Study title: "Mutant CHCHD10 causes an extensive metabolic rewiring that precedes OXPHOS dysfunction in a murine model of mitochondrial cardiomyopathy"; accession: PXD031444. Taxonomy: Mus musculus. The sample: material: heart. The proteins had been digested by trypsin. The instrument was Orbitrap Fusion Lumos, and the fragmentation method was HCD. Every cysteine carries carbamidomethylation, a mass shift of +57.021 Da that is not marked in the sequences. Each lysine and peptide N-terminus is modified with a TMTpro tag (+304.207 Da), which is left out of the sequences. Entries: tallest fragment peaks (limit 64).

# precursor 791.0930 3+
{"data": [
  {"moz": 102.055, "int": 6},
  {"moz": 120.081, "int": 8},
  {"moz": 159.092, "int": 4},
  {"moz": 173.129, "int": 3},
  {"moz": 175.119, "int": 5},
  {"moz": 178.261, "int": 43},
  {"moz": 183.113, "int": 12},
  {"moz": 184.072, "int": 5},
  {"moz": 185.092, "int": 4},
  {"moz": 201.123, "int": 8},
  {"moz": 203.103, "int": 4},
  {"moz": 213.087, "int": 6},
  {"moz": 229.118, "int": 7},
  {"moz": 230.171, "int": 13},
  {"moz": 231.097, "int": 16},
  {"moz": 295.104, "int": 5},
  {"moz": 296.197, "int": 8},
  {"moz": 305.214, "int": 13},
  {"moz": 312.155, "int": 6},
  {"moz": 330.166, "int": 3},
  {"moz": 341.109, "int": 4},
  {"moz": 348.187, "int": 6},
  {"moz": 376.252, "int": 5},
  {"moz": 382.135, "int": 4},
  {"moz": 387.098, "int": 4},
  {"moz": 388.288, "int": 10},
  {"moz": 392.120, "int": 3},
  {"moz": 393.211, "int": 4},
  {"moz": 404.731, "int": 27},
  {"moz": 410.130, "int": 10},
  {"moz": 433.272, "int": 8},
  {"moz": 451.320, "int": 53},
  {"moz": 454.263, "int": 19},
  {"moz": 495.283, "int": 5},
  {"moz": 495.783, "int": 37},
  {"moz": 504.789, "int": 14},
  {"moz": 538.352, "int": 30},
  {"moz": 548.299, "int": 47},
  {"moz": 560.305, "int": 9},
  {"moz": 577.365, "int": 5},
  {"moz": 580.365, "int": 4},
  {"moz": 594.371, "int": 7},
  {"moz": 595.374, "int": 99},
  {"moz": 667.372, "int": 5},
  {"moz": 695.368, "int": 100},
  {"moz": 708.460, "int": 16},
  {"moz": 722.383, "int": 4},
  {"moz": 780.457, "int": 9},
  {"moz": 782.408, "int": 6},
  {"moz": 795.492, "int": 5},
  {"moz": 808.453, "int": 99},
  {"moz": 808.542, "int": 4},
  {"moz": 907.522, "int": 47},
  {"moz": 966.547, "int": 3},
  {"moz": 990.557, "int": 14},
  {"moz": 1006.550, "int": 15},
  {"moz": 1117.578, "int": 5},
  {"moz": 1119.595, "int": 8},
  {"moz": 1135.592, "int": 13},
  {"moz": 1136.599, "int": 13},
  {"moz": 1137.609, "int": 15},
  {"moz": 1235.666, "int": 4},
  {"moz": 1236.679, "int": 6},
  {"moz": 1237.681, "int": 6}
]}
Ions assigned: 451.320 is y1, 538.352 is y2, 595.374 is y3, 708.460 is y4, 795.492 is y5, 1006.550 is y8, 1135.592 is y9, 782.408 is y13(2+), 433.272 is b2, 548.299 is b3, 695.368 is b4, 808.453 is b5, 907.522 is b6, 1137.609 is b8, 1236.679 is b9, 577.365 is y3-H2O, 1117.578 is y9-H2O, 990.557 is b7-H2O, 1119.595 is b8-H2O, 667.372 is a4, 780.457 is a5, 173.129 is int VT-CO, 183.113 is int VT-H2O, 201.123 is int VT, 203.103 is int TE-CO, 213.087 is int TE-H2O, 229.118 is int EV, 231.097 is int TE, 312.155 is int VTE-H2O, 330.166 is int VTE, 341.109 is int EN(-17.03)GG, 102.055 is imm. E, 120.081 is imm. F, 305.214 is whole tag, 1136.599 is y9 isotope, 1237.681 is b9 isotope
Best match: GADFLVTEVEN(-17.03)GGSLGSK
Match confidence: 70%
Runners-up: none found
Precursor neutral mass: 2370.257 Da